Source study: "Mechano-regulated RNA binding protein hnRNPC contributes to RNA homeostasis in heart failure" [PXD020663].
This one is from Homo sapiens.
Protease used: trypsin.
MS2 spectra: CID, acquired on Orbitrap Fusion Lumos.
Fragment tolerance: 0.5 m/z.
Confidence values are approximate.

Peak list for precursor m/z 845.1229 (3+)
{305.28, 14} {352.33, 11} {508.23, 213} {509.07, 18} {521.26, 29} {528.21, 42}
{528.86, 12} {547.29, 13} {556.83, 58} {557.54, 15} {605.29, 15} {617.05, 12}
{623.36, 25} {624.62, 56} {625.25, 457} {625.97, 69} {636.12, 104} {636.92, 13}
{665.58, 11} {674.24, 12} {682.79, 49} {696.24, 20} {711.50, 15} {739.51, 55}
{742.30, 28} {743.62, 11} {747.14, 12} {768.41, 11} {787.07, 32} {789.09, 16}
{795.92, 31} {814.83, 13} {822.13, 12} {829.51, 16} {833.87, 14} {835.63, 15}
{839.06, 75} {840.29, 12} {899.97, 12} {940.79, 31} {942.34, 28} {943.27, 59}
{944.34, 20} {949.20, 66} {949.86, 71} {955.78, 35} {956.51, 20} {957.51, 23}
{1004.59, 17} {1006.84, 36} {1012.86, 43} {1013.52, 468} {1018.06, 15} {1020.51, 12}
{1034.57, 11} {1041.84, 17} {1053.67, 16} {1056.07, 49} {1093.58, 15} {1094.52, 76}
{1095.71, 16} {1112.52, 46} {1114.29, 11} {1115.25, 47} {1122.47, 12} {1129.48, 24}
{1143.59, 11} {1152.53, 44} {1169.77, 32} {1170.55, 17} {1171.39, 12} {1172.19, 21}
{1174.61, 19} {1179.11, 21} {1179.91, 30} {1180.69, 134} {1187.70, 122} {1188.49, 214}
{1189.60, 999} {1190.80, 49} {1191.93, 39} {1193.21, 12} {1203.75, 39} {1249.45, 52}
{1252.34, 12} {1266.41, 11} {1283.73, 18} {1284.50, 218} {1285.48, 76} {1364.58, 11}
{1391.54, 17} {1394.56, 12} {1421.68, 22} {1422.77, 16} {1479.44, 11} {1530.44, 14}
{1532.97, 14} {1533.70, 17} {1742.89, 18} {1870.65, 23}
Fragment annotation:
y2 +GK(tmtpro) 508.23
y3 +D 623.36
y4++ +K(tmtpro) 528.21
y5 +G 1112.52
y5++ 556.83
y6++ +H 625.25
y7++ +D 682.79
y9++ +IL 795.92
y11++ +C(cam)F 949.86
y12++ +D 1006.84
b2 +(tmtpro)-SE 521.26
b3 +D 636.12
b5 +C(cam)F 943.27
b8 +ILD 1284.50
b11++ +HGK(tmtpro) 955.78
b12++ +D 1013.52
y5-H2O 1094.52
prec-H2O+++ 839.06
y2 M+1 509.07
b5 M+1 944.34
y5-H2O M+1 1095.71
b8 M+1 1285.48
Best match: (tmtpro)-SEDC(cam)FILDHGK(tmtpro)DGK(tmtpro), very strong, 99%
PTMs: a TMTpro tag on the N-terminus, carbamidomethylation on C4, a TMTpro tag on K11 and a TMTpro tag on K14
Formula: C92[13C]21H180N22[15N]6O34S
Precursor mass error: +0.2 ppm
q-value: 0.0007
Measured neutral mass: 2532.347 Da